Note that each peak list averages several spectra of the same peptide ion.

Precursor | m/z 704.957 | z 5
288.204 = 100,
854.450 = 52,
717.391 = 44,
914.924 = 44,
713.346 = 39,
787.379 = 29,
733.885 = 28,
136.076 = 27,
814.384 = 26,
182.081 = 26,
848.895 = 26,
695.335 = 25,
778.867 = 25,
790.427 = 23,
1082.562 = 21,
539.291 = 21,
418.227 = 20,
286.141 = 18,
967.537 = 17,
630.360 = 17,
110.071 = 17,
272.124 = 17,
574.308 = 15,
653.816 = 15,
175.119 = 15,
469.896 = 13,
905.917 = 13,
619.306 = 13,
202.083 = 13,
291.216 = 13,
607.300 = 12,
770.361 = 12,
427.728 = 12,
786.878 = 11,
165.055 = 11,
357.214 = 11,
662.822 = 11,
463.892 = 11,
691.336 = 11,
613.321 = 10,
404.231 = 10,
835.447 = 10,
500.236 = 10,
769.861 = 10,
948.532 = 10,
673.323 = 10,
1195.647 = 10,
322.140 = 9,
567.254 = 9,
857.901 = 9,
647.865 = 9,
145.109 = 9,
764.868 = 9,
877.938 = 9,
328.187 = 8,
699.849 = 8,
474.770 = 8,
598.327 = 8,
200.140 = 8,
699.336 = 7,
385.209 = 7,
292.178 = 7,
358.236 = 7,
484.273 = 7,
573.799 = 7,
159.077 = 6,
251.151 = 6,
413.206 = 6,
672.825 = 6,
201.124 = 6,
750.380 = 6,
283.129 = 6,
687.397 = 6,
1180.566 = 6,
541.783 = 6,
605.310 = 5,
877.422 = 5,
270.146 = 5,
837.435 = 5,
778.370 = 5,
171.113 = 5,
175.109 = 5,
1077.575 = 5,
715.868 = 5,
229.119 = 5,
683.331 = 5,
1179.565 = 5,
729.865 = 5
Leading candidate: [iTRAQ4plex]-GRPGWHIEC[Carbamidomethyl]STMASNILGDVLDIHSGGIDLR
ID confidence: 99%
Competing matches: nothing close
Chemical formula: C148[13C]3H242N45[15N]O47S2 | Calculated monoisotopic mass: 3519.7473 Da | Matched intensity: 67% | Bond coverage: 22 of 30 | Residues the ladder does not order: G1-R2, P3-H6, G18-D19, G26-D29
Annotation:
110.071	imm H
145.109	tag ion
159.077	internal-AS
171.113	internal-LG
175.119	y1+
201.124	internal-LD-CO
202.083	internal-SN
229.119	internal-LD
251.151	internal-HI
272.124	internal-GDV
286.141	internal-LGD
288.204	y2+
328.187	internal-DVL
358.236	b2+
385.209	internal-LGDV
413.206	b9+++
418.227	b6++
427.728	y8++
474.770	b7++
484.273	y9++
539.291	b8++
541.783	y10++
598.327	y11++
619.306	b9++
630.360	y6+
647.865	y12++
653.816	b10-H2O++
662.822	b10++
713.346	b11++
717.391	y7+
733.885	y14++
769.861	b12-H2O++
770.361	b12-H2O++ isotope
778.867	b12++
790.427	y15++
814.384	b13++
835.447	b6+
848.895	b14-H2O++
854.450	y8+
857.901	b14++
905.917	b15-H2O++
914.924	b15++
948.532	b7+
967.537	y9+
1077.575	b8+
1082.562	y10+
1195.647	y11+

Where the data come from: Derived from Plasmodium falciparum. The fragments were produced by HCD.